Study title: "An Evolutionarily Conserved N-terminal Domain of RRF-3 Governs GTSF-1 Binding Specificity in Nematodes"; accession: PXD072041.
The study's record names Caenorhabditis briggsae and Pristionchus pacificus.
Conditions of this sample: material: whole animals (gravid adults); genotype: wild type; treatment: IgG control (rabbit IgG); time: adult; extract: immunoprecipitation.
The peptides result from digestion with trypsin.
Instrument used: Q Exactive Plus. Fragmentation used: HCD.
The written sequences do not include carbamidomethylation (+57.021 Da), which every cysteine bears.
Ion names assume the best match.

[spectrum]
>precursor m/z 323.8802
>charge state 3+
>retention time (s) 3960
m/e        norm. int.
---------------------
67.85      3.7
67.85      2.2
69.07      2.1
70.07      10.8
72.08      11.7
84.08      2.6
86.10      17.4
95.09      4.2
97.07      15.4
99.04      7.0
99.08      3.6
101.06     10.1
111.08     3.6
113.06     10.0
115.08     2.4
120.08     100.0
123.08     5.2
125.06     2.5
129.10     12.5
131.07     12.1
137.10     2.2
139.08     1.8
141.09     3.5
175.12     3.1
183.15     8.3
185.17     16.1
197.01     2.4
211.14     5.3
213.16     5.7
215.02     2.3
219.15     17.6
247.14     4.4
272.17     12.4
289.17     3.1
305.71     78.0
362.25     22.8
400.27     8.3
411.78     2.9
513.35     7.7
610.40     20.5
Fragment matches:
mz,ion
70.07,immonium P
72.08,immonium V
84.08,immonium K-NH3
86.10,immonium L/I
120.08,immonium F
175.12,y1
183.15,int(LP-CO)
185.17,int(VL-CO)
211.14,int(LP)
213.16,int(VL)
219.15,a2
247.14,b2
272.17,y2
305.71,y5²⁺
362.25,y6²⁺
400.27,y3
411.78,y7²⁺
513.35,y4
610.40,y5
Leading candidate: FVLPIKPR 0.99
Modified residues: none | Precursor error: +1.7 ppm | Cleavages seen: 7 of 7 | Residues the ladder does not order: none